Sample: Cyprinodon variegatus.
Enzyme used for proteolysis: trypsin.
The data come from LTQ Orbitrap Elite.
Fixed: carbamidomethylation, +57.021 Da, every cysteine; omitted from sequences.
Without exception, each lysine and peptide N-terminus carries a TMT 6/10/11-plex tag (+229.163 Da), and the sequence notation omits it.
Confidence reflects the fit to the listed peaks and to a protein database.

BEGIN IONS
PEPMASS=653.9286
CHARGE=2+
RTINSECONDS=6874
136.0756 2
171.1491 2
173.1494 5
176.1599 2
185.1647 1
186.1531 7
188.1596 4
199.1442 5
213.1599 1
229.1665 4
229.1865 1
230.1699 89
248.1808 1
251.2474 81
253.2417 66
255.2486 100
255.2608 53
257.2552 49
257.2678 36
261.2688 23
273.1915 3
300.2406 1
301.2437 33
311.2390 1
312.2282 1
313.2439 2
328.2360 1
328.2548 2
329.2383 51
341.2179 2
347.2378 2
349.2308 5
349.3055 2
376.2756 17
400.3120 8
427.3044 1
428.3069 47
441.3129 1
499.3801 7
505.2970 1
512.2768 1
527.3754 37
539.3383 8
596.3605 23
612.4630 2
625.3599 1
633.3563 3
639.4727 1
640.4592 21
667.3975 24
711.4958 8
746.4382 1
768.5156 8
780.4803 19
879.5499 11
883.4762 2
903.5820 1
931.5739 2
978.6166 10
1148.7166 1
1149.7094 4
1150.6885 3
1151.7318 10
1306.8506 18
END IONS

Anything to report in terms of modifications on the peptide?
No, nothing to report.

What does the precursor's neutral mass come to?
1305.843 Da, from (m/z − 1.00728) × 2.

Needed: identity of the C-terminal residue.
Lysine, written K.

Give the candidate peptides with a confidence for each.
1. VVVLAGYK (99%)

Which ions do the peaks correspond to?
136.0756: imm Y, 230.1699: cleaved tag, 301.2437: a1, 312.2282: int. VVL, 329.2383: b1, 341.2179: int. VLAG, 376.2756: y1, 400.3120: a2, 428.3069: b2, 499.3801: a3, 527.3754: b3, 539.3383: y2, 596.3605: y3, 612.4630: a4, 640.4592: b4, 667.3975: y4, 711.4958: b5, 768.5156: b6, 780.4803: y5, 879.5499: y6, 903.5820: a7, 931.5739: b7, 978.6166: y7, 1306.8506: precursor

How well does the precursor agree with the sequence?
Calculation gives m/z 653.9286, hence an error of 0.0 ppm.

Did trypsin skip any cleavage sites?
No.

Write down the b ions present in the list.
b1, b2, b3, b4, b5, b6 and b7.

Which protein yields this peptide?
Cytochrome P450 2K1-like (A0A3Q2FRU6), residues 88 to 95 (shared; other genes: 2).